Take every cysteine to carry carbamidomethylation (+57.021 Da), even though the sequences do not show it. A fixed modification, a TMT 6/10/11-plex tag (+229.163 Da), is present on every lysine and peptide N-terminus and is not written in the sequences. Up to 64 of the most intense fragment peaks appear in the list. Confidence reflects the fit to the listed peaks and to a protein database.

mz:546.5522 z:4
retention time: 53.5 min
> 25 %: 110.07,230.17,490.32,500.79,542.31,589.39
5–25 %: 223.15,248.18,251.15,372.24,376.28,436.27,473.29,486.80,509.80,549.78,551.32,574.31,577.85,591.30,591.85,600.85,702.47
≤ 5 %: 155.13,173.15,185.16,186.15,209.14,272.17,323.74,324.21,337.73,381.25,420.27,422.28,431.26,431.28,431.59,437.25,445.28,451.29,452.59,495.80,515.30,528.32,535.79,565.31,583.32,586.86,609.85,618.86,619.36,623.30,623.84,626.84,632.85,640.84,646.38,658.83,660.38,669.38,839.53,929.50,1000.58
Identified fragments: 376.28 -> y1 +K; 490.32 -> y2 +N; 589.39 -> y3 +V; 702.47 -> y4 +L; 839.53 -> y5 +H; 420.27 -> y5²⁺; 337.73 -> b2²⁺ +SK; 549.78 -> b5²⁺ +S[+79.9663]QE; 623.30 -> b6²⁺ +M[+15.9949]; 473.29 -> y2-NH3; 372.24 -> b3-H3PO4²⁺; 436.27 -> b4-H3PO4²⁺; 1000.58 -> b5-H3PO4; 500.79 -> b5-H3PO4²⁺; 574.31 -> b6-H3PO4²⁺; 623.84 -> b7-H3PO4²⁺; 223.15 -> int HL-CO; 251.15 -> int HL; 110.07 -> imm H; 230.17 -> whole tag
Sequence: SKS[+79.9663]QEM[+15.9949]VHLVNK (confidence 0.75); S[+79.9663]KSQEM[+15.9949]VHLVNK (confidence 0.20)
Observed mass: 2182.180 Da

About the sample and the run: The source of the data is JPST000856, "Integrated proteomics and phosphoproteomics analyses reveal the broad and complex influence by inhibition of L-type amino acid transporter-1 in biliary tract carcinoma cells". Sample species: Homo sapiens. The sample was digested using trypsin. MS used: Q Exactive.